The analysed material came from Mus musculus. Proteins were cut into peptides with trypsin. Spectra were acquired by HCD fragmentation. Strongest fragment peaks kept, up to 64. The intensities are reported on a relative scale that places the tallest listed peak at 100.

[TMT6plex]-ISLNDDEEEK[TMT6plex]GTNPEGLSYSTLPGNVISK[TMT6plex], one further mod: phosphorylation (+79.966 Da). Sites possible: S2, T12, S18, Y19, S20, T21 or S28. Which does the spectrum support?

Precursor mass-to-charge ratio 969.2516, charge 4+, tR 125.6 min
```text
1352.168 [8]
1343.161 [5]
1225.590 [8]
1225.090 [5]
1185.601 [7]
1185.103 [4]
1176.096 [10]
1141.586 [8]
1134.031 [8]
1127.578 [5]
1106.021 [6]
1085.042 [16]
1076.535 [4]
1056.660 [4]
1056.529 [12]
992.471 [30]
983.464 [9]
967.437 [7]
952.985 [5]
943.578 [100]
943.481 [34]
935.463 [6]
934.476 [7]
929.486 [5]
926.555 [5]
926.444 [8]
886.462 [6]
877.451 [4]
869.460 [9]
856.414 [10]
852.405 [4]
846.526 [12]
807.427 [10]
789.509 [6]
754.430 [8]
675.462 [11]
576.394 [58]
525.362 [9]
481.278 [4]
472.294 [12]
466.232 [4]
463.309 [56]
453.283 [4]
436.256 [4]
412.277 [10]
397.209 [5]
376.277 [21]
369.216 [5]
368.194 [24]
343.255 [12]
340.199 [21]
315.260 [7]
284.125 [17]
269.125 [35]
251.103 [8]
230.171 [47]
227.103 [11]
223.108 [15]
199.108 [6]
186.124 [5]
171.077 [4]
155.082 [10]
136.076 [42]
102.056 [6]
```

site: S2 | peptide: [TMT6plex]-IS[Phospho]LNDDEEEK[TMT6plex]GTNPEGLSYSTLPGNVISK[TMT6plex]. The modification must be on S2, not on T12, to fit b5 at 852.405, b10²⁺ at 856.414 and b6 at 967.437. The site that agrees with b10²⁺ at 856.414, b13²⁺ at 992.471 and b16²⁺ at 1134.031 is S2 and not S18. b10²⁺ at 856.414, b13²⁺ at 992.471 and b16²⁺ at 1134.031 will fit S2 but will not fit Y19.

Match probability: 99%
Explained peaks:
  943.58 y7
  576.39 y3
  463.31 y2
  230.17 tag ion
  136.08 Imm-Y
  269.13 internal PGN
  943.48 b13-H3PO4²⁺
  992.47 b13²⁺
  368.19 internal PGNV
  376.28 y1
  284.13 internal PEG
  1085.04 b16-H3PO4²⁺
  223.11 internal SY-CO
  343.26 b1
  846.53 y6
  1056.53 b15-H3PO4²⁺
  472.29 y7²⁺
  227.10 internal PE
  675.46 y4
  412.28 b2-H3PO4
  856.41 b10²⁺
  155.08 internal PG
  807.43 b10-H3PO4²⁺
  983.46 b13-H2O²⁺
  869.46 b6-H3PO4
  525.36 b3-H3PO4
  1134.03 b16²⁺
  754.43 b5-H3PO4
  926.44 b12-H2O²⁺
  1225.59 b18-H2O²⁺ M+1
  251.10 internal SY
  1141.59 b17-H3PO4²⁺
  315.26 a1
  967.44 b6
  1185.60 b18-H3PO4²⁺ M+1
  886.46 b12-H3PO4²⁺
  199.11 internal PE-CO
  789.51 y5
  102.06 Imm-E
  926.56 y7-NH3
  1225.09 b18-H2O²⁺
  397.21 internal PEGL
  369.22 internal TLPG
  481.28 internal PGNVI
  1056.66 y8
  852.41 b5
  1185.10 b18-H3PO4²⁺